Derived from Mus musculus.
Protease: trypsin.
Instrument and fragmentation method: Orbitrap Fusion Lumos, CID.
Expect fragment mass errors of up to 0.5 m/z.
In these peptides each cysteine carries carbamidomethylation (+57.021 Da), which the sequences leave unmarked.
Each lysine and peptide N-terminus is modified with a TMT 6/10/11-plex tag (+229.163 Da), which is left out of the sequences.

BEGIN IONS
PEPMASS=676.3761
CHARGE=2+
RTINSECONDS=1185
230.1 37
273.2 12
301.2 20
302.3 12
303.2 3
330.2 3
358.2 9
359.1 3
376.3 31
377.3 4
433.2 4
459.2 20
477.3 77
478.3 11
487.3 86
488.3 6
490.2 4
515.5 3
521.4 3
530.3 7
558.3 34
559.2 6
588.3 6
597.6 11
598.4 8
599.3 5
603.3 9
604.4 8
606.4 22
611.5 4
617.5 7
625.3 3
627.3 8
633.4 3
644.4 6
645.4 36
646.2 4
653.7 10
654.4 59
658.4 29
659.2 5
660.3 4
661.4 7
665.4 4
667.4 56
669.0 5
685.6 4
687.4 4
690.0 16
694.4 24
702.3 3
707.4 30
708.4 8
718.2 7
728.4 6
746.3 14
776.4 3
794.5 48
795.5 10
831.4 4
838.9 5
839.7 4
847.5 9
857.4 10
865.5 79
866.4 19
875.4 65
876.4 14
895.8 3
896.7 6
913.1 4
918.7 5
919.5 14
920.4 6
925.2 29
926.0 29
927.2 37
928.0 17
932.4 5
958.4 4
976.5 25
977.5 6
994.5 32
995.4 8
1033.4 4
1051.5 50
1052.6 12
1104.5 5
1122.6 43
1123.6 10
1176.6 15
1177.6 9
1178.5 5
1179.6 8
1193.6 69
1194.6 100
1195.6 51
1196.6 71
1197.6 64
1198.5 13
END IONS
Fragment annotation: a1 = 273.2 | b1 = 301.2 | a2 = 330.2 | b2 = 358.2 | y1 = 376.3 | y1 M+1 = 377.3 | y6²⁺ = 433.2 | a3 = 459.2 | y2 = 477.3 | y2 M+1 = 478.3 | b3 = 487.3 | b3 M+1 = 488.3 | a4 = 530.3 | b4 = 558.3 | b4 M+1 = 559.2 | y3-H2O = 588.3 | y3 = 606.4 | b5-H2O = 627.3 | b5 = 645.4 | p-H2O²⁺ = 667.4 | y4 = 707.4 | y4 M+1 = 708.4 | b6-H2O = 728.4 | b6 = 746.3 | y5-H2O = 776.4 | y5 = 794.5 | y5 M+1 = 795.5 | y6-H2O or a7 = 847.5 | b7-H2O = 857.4 | y6 = 865.5 | y6 M+1 = 866.4 | b7 = 875.4 | b7 M+1 = 876.4 | b8-H2O = 958.4 | b8 = 976.5 | y7 = 994.5 | y7 M+1 = 995.4 | y8 = 1051.5 | y8 M+1 = 1052.6
Proposed sequence: AGEASTETK
Confidence in the match: 0.99
Formula: C51[13C]8H100N12[15N]2O21; Calculated monoisotopic mass: 1350.7397 Da; Precursor error: -1.5 ppm; Intensity explained: 49%; Backbone bonds with an ion: 8 of 8; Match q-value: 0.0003; Protein: WW domain-binding protein 4 (Wbp4, Q61048); Neutral mass: 1350.738 Da; Residues whose order the peaks leave open: none